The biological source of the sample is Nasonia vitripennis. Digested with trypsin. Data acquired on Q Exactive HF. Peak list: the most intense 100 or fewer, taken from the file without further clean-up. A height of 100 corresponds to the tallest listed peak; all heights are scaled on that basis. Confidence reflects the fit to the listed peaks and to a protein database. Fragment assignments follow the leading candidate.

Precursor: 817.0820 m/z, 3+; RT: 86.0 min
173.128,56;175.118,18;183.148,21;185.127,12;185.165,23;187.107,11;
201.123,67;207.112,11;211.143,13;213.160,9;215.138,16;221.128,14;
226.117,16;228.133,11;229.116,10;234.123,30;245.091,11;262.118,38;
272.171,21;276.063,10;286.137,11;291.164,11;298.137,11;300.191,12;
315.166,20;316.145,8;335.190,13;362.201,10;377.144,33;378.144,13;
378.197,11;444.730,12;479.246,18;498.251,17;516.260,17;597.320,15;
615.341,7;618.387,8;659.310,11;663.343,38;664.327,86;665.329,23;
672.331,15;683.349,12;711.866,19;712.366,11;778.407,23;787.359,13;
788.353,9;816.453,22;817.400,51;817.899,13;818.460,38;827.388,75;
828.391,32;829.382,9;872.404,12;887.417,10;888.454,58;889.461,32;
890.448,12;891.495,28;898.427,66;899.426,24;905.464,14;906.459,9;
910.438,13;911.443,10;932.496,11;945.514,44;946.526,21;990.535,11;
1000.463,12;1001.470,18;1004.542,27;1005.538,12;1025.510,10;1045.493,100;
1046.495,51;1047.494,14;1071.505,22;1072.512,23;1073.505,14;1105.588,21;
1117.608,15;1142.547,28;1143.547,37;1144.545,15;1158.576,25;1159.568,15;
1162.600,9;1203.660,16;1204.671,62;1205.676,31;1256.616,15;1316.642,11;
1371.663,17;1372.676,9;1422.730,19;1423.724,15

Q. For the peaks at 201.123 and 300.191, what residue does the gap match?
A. The match is valine (V): gap 99.068, residue mass 99.068.

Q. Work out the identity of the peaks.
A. 291.164 = y3 +SGK, 378.197 = y4 +S, 479.246 = y5 +T, 664.327 = y7 +GQ, 827.388 = y8 +Y, 898.427 = y9 +A, 1045.493 = y10 +F, 1158.576 = y11 +I, 1316.642 = y13 +GT, 201.123 = b2 +SI, 300.191 = b3 +V, 516.260 = b5 +TD, 615.341 = b6 +V, 187.107 = y2-NH3, 498.251 = b5-H2O, 597.320 = b6-H2O, 173.128 = a2, 665.329 = y7+i, 828.391 = y8+i, 899.426 = y9+i, 1046.495 = y10+i, 1047.494 = y10+2i

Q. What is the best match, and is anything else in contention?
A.
  SIVTDVLAGYNGTIFAYGQTSSGK [99%]
Probable co-eluting peptide: LVGPYDVLC[+57.0215]GLITSK (2+, m/z 817.95): 213.160 = b2, 335.190 = y3, 778.407 = y7, 891.495 = y8, 1105.588 = y10, 1422.730 = y13